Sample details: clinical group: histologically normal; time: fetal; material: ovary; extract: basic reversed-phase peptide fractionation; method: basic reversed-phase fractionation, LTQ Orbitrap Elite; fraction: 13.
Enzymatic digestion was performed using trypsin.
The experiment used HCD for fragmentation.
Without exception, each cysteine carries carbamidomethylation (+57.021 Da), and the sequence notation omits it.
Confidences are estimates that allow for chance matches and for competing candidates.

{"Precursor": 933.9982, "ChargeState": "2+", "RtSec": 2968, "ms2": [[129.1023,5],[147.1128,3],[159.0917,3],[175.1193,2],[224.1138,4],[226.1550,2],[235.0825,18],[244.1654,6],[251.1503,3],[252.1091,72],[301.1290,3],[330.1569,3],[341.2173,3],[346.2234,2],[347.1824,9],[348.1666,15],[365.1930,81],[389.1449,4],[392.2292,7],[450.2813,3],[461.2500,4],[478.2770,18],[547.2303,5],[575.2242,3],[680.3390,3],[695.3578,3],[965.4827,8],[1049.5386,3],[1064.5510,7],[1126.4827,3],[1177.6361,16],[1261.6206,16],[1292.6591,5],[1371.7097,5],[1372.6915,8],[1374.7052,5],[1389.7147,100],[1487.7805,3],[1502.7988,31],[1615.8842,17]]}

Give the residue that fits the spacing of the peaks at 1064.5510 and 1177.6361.
The gap is 113.0851, which matches leucine or isoleucine (L/I), residue mass 113.0841.

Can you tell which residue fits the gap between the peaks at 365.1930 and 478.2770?
The step is 113.0840; leucine or isoleucine (L/I) has residue mass 113.0841 and matches it.

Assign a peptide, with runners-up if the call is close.
NHLLPDIVTCVQSSRK (confidence 99%)

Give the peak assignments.
y1 at 147.1128, y8 at 965.4827, y9 at 1064.5510, y10 at 1177.6361, y11 at 1292.6591, y12 at 1389.7147, y12^2 at 695.3578, y13 at 1502.7988, y14 at 1615.8842, b2 at 252.1091, b3 at 365.1930, b4 at 478.2770, y1-H2O at 129.1023, y12-H2O at 1371.7097, b2-NH3 at 235.0825, b3-H2O at 347.1824, b3-NH3 at 348.1666, b4-NH3 at 461.2500, b12-H2O at 1372.6915, a2 at 224.1138, a4 at 450.2813, internal HL at 251.1503

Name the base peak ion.
The peak at m/z 1389.7147 belongs to y12, i.e. the last 12 residues (PDIVTCVQSSRK), charge 1+.

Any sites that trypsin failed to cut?
The peptide has 1, after R15.

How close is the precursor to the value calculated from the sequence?
Referenced to the computed m/z of 933.9964, the error is +2.0 ppm.